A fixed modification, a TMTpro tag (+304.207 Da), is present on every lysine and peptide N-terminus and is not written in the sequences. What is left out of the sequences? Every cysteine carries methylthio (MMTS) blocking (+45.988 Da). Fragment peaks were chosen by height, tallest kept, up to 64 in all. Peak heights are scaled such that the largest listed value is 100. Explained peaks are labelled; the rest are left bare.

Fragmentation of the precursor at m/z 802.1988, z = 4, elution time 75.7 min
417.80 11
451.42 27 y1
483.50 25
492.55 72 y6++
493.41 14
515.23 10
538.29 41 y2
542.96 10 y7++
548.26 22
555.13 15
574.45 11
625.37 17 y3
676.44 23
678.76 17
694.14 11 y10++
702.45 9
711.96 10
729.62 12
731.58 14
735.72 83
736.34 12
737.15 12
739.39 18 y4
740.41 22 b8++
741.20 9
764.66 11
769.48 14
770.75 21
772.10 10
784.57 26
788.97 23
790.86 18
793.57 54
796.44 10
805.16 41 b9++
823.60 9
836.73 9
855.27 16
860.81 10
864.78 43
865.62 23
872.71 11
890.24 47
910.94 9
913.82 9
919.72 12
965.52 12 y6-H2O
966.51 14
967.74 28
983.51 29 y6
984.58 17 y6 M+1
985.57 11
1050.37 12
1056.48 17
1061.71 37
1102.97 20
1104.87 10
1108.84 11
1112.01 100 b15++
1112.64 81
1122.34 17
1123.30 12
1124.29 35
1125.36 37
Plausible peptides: {"IGEVWASKEPINSTTPFNSSK picked at isotope +1": "moderate", "IGEVWASKEPIN[Deamidated]STTPFNSSK": "very low"}
The extra dalton could be deamidation or an isotope peak.
Source protein: Protein ELYS (AHCTF1, Q8WYP5) | Residues: 1062-1082 | Taxon: Homo sapiens | Observed mass: 3204.766 Da (M+1 peak)

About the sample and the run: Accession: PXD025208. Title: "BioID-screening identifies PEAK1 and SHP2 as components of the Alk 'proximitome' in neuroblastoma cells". In terms of species, the sample is from Homo sapiens. Proteins were digested with trypsin. Setup: Orbitrap Fusion Lumos, CID. Fragment masses are of low resolution, good to about 0.5 m/z.